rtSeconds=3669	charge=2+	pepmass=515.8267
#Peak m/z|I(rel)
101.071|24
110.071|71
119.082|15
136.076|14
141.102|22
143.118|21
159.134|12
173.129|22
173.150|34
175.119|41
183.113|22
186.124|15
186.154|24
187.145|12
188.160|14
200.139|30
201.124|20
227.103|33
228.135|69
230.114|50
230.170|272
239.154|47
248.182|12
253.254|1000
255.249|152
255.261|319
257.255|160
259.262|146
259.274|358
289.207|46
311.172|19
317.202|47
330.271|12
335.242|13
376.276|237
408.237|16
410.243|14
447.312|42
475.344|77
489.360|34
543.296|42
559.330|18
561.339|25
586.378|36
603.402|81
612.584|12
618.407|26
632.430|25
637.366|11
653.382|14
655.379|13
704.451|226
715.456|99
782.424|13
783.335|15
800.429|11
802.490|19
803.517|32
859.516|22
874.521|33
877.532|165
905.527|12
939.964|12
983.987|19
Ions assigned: 376.276 y1 +K(tmt); 475.344 y2 +V; 603.402 y3 +Q; 704.451 y4 +T; 803.517 y5 +V; 228.135 b3 +GGI; 655.379 b7; 586.378 y3-17; 410.243 b5-18; 637.366 b7-18; 200.139 a3; 101.071 imm(Q); 230.170 tag ion
Peptide: GGIVTQVK(tmt)
How sure: 0.99
Could also be: none in contention
Modified residues: a TMT 6/10/11-plex tag on K8
Molecular formula: C43[13C]4H84N11[15N]O13
Monoisotopic mass: 1029.6385 Da
Precursor error: +0.3 ppm
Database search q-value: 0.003
Source protein: E1 ubiquitin-activating enzyme (MGAL_10B049942, A0A8B6GA17)
Position in protein: 279-286
Protein's organism: Mytilus galloprovincialis

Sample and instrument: The sample is from Mytilus galloprovincialis. Hemolymph pools centrifuged into hemocytes and serum; urea/thiourea/CHAPS lysis, acetone precipitation, TCEP/IAA, trypsin digestion; TMT-10plex labelling (5 control, 5 infected), high-pH reversed-phase fractionation into 8 fractions; nanoLC-MS/MS on LTQ-Orbitrap Elite. Digestion was done with trypsin. The mass spectrometer was LTQ Orbitrap Elite.